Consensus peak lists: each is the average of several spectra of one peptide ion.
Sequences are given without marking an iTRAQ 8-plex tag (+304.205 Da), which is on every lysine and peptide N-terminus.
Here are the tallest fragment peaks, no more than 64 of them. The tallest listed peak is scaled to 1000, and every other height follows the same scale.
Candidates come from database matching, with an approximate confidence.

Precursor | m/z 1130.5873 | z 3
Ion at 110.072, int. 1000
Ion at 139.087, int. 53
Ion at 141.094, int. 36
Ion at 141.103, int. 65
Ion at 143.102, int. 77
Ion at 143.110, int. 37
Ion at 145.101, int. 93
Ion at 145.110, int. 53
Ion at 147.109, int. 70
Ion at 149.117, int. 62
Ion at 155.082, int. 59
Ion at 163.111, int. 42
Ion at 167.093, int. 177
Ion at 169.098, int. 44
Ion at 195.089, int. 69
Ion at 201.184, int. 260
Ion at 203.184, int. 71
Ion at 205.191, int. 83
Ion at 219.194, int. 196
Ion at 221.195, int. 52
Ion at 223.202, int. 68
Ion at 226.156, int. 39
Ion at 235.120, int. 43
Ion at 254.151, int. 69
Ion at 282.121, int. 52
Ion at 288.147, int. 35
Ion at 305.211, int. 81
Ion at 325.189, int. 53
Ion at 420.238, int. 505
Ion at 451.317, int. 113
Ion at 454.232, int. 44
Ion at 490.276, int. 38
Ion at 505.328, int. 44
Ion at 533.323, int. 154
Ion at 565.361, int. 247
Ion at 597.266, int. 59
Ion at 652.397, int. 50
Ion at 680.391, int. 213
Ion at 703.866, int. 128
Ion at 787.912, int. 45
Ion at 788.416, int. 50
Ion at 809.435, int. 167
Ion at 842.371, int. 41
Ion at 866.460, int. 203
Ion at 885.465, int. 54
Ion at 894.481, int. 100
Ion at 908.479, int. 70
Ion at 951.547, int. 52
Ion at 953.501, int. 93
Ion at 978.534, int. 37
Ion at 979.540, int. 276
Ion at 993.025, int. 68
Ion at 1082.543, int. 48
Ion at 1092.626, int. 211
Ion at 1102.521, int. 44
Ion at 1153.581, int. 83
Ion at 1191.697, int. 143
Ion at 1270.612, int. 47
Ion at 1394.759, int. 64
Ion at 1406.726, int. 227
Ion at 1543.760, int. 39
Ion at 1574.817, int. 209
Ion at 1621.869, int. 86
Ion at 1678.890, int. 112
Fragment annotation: 451.317 is y1 +K; 565.361 is y2 +N; 953.501 is y5 +SWD; 1082.543 is y6 +E; 1153.581 is y7 +A; 1406.726 is y10 +PGV; 703.866 is y10++; 1574.817 is y12 +PA; 787.912 is y12++; 420.238 is b1 +D; 533.323 is b2 +L; 680.391 is b3 +F; 809.435 is b4 +E; 866.460 is b5 +G; 979.540 is b6 +L; 1092.626 is b7 +L; 1191.697 is b8 +V; 1621.869 is b12; 1678.890 is b13 +G; 908.479 is b14++ +H; 505.328 is a2; 652.397 is a3; 951.547 is a6; 141.103 is internal-PA-CO; 155.082 is internal-PG; 167.093 is internal-GH-CO; 169.098 is internal-PA; 195.089 is internal-GH; 235.120 is internal-HP; 254.151 is internal-PGV; 325.189 is internal-APGV; 454.232 is internal-PGVAE; 110.072 is immonium H; 305.211 is whole tag; 788.416 is y12++ isotope
Shortlist:
  DLFEGLLVSDLDGHPAPGVAESWDNK (prob. 99%)
Explained intensity: 73%
Bond coverage: 17 of 25
Protein's organism: Escherichia coli
Order not fixed by the main ion series: S9-D12, P15-A16, P17-V19, S22-D24

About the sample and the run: The sample was sourced from Escherichia coli. The peptide ions were fragmented by HCD.